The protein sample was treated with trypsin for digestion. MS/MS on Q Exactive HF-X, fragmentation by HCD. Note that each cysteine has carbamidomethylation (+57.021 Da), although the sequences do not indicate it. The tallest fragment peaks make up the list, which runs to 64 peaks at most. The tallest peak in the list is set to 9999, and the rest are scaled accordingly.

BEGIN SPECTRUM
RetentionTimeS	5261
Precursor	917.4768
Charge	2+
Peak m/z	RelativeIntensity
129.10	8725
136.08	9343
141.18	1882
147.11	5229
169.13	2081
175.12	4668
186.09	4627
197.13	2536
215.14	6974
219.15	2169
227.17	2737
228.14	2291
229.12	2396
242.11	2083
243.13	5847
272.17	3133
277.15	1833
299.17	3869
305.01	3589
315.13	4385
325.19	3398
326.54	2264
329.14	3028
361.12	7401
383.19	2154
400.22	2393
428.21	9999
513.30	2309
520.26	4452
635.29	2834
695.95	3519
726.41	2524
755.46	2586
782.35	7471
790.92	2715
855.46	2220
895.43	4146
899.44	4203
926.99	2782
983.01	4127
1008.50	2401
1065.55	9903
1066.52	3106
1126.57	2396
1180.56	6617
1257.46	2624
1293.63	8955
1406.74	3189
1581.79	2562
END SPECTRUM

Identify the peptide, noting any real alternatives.
IEGQILDGLIFDNCVK (confidence 0.99)

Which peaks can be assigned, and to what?
b4	428.21
y9	1065.55
y11	1293.63
y1-H2O	129.10
y6	782.35
a2	215.14
y10	1180.56
b2	243.13
y1	147.11
y4	520.26
internal EGQ	315.13
y7	895.43
internal GQI	299.17
y12	1406.74
y5	635.29
y8	1008.50
a4	400.22

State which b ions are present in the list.
b2 and b4.

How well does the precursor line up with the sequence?
Since the calculated m/z is 917.4744, the error works out to +2.6 ppm.

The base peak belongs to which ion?
The m/z 428.21 peak is b4, meaning the first 4 residues (IEGQ), charge 1+.

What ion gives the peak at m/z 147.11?
The annotation at m/z 147.11 is y1, which stands for the last residue (K), charge 1+.